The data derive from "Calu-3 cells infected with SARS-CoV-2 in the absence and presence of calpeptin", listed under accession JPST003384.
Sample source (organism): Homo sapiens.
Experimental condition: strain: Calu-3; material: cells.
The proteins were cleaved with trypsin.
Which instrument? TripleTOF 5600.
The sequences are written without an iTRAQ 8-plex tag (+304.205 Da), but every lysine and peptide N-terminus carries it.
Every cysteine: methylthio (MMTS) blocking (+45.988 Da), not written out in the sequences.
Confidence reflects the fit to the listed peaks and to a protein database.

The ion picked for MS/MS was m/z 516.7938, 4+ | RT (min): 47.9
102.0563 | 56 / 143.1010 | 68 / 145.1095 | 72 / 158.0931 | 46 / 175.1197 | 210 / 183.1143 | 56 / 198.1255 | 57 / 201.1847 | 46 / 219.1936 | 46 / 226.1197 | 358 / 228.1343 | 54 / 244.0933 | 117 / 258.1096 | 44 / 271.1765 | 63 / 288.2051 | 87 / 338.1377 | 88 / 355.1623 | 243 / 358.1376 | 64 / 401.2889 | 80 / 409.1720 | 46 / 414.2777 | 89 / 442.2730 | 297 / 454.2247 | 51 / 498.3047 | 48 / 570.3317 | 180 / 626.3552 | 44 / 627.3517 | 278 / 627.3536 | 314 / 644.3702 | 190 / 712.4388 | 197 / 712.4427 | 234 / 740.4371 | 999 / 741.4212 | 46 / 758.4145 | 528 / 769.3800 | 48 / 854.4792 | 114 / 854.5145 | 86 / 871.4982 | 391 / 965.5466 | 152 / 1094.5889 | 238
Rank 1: HQGLPQEVLNENLLR (confidence 99%)
Mods: only the fixed ones; Share of listed intensity explained: 82%; Cleavages seen: 12 of 14; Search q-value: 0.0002; Source protein: Alpha-S1-casein (CSN1S1, P02662); Residues: 23-37; Taxon: Bos taurus; Neutral mass: 2063.146 Da
Peaks accounted for:
175.1197 y1
288.2051 y2
401.2889 y3
644.3702 y5
758.4145 y6
871.4982 y7
442.2730 b1
570.3317 b2
627.3517 b3
740.4371 b4
965.5466 b6
1094.5889 b7
158.0931 y1-NH3
271.1765 y2-NH3
498.3047 y4-NH3
626.3552 y5-H2O
854.4792 y7-NH3
414.2777 a1
712.4427 a4
198.1255 internal PQ-CO
226.1197 internal PQ
228.1343 internal LN
244.0933 internal NE
258.1096 internal QE
355.1623 internal PQE
358.1376 internal NEN
102.0563 imm(E)